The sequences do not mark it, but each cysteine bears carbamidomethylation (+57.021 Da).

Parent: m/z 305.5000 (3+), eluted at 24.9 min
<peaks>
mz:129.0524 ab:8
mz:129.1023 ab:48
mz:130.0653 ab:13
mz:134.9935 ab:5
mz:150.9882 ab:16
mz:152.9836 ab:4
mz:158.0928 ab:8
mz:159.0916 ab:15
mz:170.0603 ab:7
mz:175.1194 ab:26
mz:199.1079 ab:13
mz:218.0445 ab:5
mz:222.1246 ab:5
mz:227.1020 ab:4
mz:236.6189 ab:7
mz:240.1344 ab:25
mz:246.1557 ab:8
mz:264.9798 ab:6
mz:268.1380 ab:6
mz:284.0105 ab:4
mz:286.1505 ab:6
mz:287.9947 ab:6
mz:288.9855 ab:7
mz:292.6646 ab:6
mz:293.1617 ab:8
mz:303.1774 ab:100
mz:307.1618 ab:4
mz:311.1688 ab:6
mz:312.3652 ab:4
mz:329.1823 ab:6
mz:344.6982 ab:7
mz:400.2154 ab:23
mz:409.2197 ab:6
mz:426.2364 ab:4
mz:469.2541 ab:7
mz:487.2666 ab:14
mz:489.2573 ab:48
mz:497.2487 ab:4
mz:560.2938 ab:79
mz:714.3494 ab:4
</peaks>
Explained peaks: 175.1194 is y1 +R, 246.1557 is y2 +A, 303.1774 is y3 +G, 489.2573 is y4 +W, 560.2938 is y5 +A, 344.6982 is y6^2+ +K, 409.2197 is y7^2+ +E, 227.1020 is b2 +PE, 426.2364 is b4 +KA, 158.0928 is y1-NH3, 286.1505 is y3-NH3, 236.6189 is y4-NH3^2+, 400.2154 is y7-H2O^2+, 199.1079 is a2, 311.1688 is internal EKA-H2O, 329.1823 is internal EKA, 159.0916 is imm(W)
Rank 1: PEKAWGAR, 99%
Mods: none; Chemical formula: C41H63N13O11; Calculated monoisotopic mass: 913.4770 Da; Explained intensity: 63%; Backbone bonds with an ion: 7 of 7; Protein's organism: Homo sapiens; Precursor neutral mass: 913.478 Da; Residues the ladder does not order: none

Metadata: Derived from Homo sapiens. Fragment ions were generated by HCD.